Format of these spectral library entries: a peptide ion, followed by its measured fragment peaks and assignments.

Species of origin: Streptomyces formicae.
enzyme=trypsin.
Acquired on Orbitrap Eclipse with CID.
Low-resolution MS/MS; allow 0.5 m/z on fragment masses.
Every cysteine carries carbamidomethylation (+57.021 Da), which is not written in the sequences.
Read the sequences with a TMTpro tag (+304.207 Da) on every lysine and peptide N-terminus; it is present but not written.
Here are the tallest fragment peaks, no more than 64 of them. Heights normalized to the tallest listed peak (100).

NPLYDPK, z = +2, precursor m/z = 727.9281
388.12	1	?
391.37	2	a1
418.29	1	?
419.21	21	b1
420.33	1	b1 M+1
451.20	3	y1
452.22	1	y1 M+1
547.40	3	?
548.40	100	y2
549.34	6	y2 M+1
549.80	1	?
564.35	1	?
597.22	1	?
601.36	1	?
620.21	2	?
629.40	8	b3
645.23	1	?
661.32	1	?
663.41	8	y3
678.61	2	?
682.21	1	?
682.56	1	?
692.58	3	?
693.09	3	?
701.56	1	?
701.90	1	?
707.25	1	?
710.22	4	?
718.86	4	precursor-18^2
719.43	5	?
764.49	1	?
792.46	8	b4
799.46	1	?
799.81	1	?
800.26	2	?
808.78	2	?
826.48	4	y4
835.32	3	?
865.29	2	?
865.80	2	?
906.48	1	?
906.83	1	?
907.43	95	b5
908.44	13	b5 M+1
1036.55	26	y6
1037.29	2	?
1037.73	3	?
1150.59	1	?
1225.65	3	?
1293.67	3	?
1294.69	11	?
1296.70	2	?
1297.70	7	?
1298.70	5	?
1299.69	6	?
1300.64	5	?
Conf.: secure, 99%

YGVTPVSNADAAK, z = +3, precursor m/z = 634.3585
291.18	7	?
388.22	6	?
450.28	6	?
451.29	100	y1
452.29	14	y1 M+1
461.27	6	b6^2
468.26	8	b1
490.74	5	y7^2
521.35	5	?
522.37	65	y2
523.30	12	y2 M+1
530.17	4	?
584.21	8	?
588.84	10	?
589.39	5	?
593.42	19	y3
594.45	4	y3 M+1
596.88	5	?
597.36	63	b9^2
597.86	23	?
599.42	8	?
605.33	4	?
608.04	4	?
613.15	8	?
616.31	5	?
619.03	5	?
619.82	7	?
620.29	5	?
620.77	7	?
622.77	12	?
624.39	10	b3
625.31	16	?
654.84	16	b10^2
655.32	15	?
681.41	5	?
681.80	6	?
684.35	6	?
689.70	5	?
690.34	72	b11^2
690.85	40	?
708.45	27	y4
709.46	7	y4 M+1
717.32	6	?
725.33	24	b4
725.84	90	b12^2
726.43	58	?
740.85	4	?
741.54	6	?
779.51	5	y5
805.44	22	?
805.95	18	?
806.48	5	?
848.93	4	?
849.40	5	?
870.38	4	?
870.85	6	?
871.31	5	?
871.91	6	?
872.41	5	?
872.90	9	?
873.49	8	?
874.01	5	?
921.49	14	b6
922.55	4	b6 M+1
Conf.: secure, 99%

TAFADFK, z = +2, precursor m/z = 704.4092
305.20	7	?
362.19	5	?
406.18	14	b1
418.23	4	?
451.28	21	y1
477.24	13	b2
490.28	4	?
548.43	18	?
556.81	10	?
557.29	27	?
598.40	100	y2
599.40	12	y2 M+1
599.91	8	?
613.29	4	?
613.82	10	?
614.37	6	?
622.82	5	?
624.34	23	b3
643.70	9	?
647.41	5	?
658.56	6	?
659.77	17	?
660.51	8	?
669.57	7	?
676.44	12	?
678.15	13	?
682.42	5	?
682.96	4	?
686.34	8	?
692.21	6	?
695.43	76	?
696.33	6	?
713.40	14	y3
748.29	4	?
753.58	4	?
782.34	9	?
784.43	21	y4
810.42	100	b5
811.44	12	b5 M+1
844.26	4	?
931.46	25	y5
957.47	17	b6
1002.54	34	y6
1003.44	7	y6 M+1
1034.49	6	?
1103.63	9	?
1105.60	4	?
1175.60	4	?
1176.59	4	?
1178.63	23	?
1204.65	8	?
1229.56	4	?
1232.59	4	?
1233.57	5	?
1235.65	6	?
1246.65	12	?
1247.69	67	?
1248.69	20	?
1249.60	22	?
1250.64	79	?
1251.61	52	?
1252.66	48	?
1253.60	51	?
1254.65	11	?
Conf.: secure, 99%

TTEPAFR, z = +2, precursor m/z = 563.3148
175.08	4	y1
190.02	1	?
230.09	3	?
305.22	6	y2-17
316.10	2	?
362.35	1	?
367.19	2	?
402.71	1	?
406.23	6	b1
430.09	1	?
473.17	6	y4-17
490.26	100	y4
491.13	4	y4 M+1
491.56	1	?
507.17	1	?
507.49	1	?
541.28	13	?
542.34	2	?
554.24	19	precursor-18^2
592.23	3	?
608.39	5	a3
618.32	6	b3-18
619.19	2	b3-18 M+1
636.38	91	b3
636.90	4	?
637.40	2	?
720.35	9	y6
786.36	2	?
804.45	18	b5
805.38	2	b5 M+1
821.41	2	?
893.44	3	?
894.62	1	?
896.46	7	?
923.45	2	?
947.41	2	?
950.53	2	?
951.52	19	b6
952.45	2	b6 M+1
964.45	16	?
965.48	37	?
966.47	11	?
966.92	1	?
967.48	25	?
968.49	32	?
969.50	24	?
970.49	24	?
971.53	18	?
993.48	2	?
994.49	2	?
995.39	2	?
997.46	1	?
999.46	1	?
Conf.: secure, 99%